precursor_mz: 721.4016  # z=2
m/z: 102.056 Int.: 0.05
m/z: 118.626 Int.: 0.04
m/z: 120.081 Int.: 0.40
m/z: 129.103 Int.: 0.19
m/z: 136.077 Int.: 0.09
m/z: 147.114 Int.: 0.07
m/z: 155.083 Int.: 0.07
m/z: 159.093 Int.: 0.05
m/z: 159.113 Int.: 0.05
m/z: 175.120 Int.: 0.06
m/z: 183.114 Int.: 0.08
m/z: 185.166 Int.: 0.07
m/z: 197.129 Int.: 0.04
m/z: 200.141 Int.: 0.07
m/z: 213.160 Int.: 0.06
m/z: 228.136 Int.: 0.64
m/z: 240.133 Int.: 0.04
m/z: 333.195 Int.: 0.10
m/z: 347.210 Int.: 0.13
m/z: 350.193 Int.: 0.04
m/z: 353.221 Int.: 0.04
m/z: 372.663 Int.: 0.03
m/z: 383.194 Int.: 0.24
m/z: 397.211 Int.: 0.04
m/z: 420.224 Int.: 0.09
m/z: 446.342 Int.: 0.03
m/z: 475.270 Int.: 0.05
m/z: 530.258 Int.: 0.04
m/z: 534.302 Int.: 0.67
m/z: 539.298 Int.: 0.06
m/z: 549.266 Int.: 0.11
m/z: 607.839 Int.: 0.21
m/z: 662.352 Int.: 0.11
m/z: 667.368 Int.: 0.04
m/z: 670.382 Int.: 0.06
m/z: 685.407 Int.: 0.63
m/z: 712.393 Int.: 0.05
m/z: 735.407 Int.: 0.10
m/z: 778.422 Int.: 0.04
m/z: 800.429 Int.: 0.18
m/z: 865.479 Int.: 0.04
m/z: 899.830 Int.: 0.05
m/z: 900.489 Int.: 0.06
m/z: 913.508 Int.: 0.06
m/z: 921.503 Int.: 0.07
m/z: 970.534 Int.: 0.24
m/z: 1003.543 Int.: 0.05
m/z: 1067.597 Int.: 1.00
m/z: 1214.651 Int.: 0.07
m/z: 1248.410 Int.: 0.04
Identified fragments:
y1 147.114
y2 333.195
y4 475.270
y6 685.407
y7 800.429
y9 970.534
y10 1067.597
y10++ 534.302
y11++ 607.839
b3 228.136
y1-H2O 129.103
a3 200.141
prec-H2O++ 712.393
internal PG 155.083
internal PLAA 353.221
internal PGID 383.194
internal DPLA 397.211
internal PLAAW 539.298
immonium F 120.081
immonium W 159.093
Top candidate: AGVFPGIDPLAAWK
How sure: high
Lower-ranked matches: none
PTMs: none
Chemical formula: C70H104N16O17
Calculated mass: 1440.7765 Da
Precursor mass error: +8.4 ppm
Bonds covered: 8 of 13
Measured neutral mass: 1440.789 Da
Order not shown by the fragments: A1-V3, G6-I7, P9-L10
Another precursor seems to contribute: ILAEKDPAKLPWKELGVDIVIESTGR [z=4] - y1 175.120, y4 420.224, y5 549.266, y6 662.352, b6 670.382

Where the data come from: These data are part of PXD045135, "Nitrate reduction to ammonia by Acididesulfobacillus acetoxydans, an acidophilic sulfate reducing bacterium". Sample from Acididesulfobacillus acetoxydans. Sample details: strain: DSM 29876; material: cells; medium: anoxic basal medium with glycerol and yeast extract; time: mid-exponential phase; treatment: nitrate as electron acceptor (20 mM nitrate). Protein digestion was performed with trypsin. Mass spectrometer: Orbitrap Exploris 480. Fragmentation method: HCD.